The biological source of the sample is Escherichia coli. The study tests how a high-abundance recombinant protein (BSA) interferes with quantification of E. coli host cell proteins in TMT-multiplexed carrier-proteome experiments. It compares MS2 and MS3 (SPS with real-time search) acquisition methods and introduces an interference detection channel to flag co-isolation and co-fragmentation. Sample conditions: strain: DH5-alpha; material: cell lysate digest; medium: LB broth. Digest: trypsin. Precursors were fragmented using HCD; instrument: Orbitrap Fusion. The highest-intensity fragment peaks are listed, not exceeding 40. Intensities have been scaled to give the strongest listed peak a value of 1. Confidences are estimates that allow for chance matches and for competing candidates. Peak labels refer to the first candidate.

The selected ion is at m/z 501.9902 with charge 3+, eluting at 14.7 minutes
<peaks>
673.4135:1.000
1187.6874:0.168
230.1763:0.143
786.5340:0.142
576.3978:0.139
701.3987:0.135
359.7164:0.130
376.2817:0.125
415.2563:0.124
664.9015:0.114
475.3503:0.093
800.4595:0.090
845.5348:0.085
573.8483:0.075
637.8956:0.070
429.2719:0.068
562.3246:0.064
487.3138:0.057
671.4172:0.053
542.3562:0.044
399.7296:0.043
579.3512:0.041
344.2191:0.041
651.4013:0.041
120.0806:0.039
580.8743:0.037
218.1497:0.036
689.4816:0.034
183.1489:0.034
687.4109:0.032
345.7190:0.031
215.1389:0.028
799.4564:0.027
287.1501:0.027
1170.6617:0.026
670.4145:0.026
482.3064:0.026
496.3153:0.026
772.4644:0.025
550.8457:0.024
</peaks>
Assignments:
786.5340  y5
576.3978  y3
701.3987  b4-NH3
359.7164  b4^2+
376.2817  y1
415.2563  b2
475.3503  y2
562.3246  b3
399.7296  b5-NH3^2+
344.2191  b1
120.0806  F immonium
580.8743  y8^2+
689.4816  y4
496.3153  parent-NH3^3+
Best hit: (+229.16)-NAFRPLTVK(+229.16)
Assignment confidence: 0.99
Runners-up: none
Modified residues: a TMT 6/10/11-plex tag on the N-terminus and a TMT 6/10/11-plex tag on K9
Intensity explained: 33%
From protein: 1,4-dihydroxy-2-naphthoyl-CoA synthase (menB, P0ABU0)
Protein positions: 46-54
Protein's organism: Escherichia coli
Order taken from the database: none